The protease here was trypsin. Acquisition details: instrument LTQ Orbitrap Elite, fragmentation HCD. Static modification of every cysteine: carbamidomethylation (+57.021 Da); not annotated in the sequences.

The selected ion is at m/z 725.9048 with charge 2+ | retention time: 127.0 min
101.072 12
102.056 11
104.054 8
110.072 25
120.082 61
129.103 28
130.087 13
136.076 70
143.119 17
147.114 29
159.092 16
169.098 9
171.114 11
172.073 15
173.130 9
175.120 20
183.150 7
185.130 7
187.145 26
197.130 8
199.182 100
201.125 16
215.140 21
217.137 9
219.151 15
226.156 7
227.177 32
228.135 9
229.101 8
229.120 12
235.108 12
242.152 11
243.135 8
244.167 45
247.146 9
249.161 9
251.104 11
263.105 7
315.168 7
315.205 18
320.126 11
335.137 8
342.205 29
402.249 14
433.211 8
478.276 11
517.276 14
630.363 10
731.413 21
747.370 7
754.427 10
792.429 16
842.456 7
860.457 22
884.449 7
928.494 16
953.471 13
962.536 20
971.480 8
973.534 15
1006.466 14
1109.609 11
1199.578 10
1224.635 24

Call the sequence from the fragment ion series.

The precursor is at m/z 725.9048, its charge is 2+, and its neutral mass is 1449.795 Da.

With water plus a proton (19.018) as the starting point, the y ladder from the C-terminus reads:
y1 147.114: +128.096 = K
y2 244.167: +97.053 = P
y3 315.205: +71.038 = A
y(n) 792.429: +477.224 = a gap of unknown composition
y(n) 962.536: +170.107 = a mass that would fit A + V, or G + L/I
y(n) 1109.609: +147.073 = F
y(n) 1224.635: +115.026 = D
Final y -> MH+: 226.17 = possibly L/I + L/I

The b ladder begins at 1.007 (a proton) and is read from the N-terminus:
b2 227.177: +226.170 = possibly L/I + L/I
b3 342.205: +115.028 = D
b(n) 860.457: +518.252 = a gap of unknown composition
b(n) 973.534: +113.077 = L/I

Joining the ladders at b 860.457 and y 792.429: 201.08 = a mass that would fit N + S
Joining the ladders at b 973.534 and y 315.205: 163.07 = Y

Partial sequence: <gap 226.170>DF<gap 170.107><gap 201.08>LYAPK. Read L as L or I.

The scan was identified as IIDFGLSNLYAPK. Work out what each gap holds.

226.170 Da is II, whose residues add up to 226.168.
170.107 Da is GL, whose residues add up to 170.106.
201.08 Da is SN, whose residues add up to 201.075.
Whole peptide: calculated 1449.787 Da, measured 1449.795.

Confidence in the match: 0.99
Annotated peaks: 147.114 y1; 244.167 y2; 315.205 y3; 792.429 y7; 962.536 y9; 1109.609 y10; 1224.635 y11; 227.177 b2; 342.205 b3; 860.457 b8; 973.534 b9; 129.103 y1-18; 130.087 y1-17; 226.156 y2-18; 199.182 a2; 143.119 internal-GL-28; 169.098 internal-AP; 171.114 internal-GL; 173.130 internal-LS-28; 201.125 internal-LS; 228.135 internal-NL; 229.120 internal-ID; 235.108 internal-YA; 263.105 internal-DF; 315.168 internal-LSN; 320.126 internal-DFG; 433.211 internal-IDFG; 120.082 immonium F; 136.076 immonium Y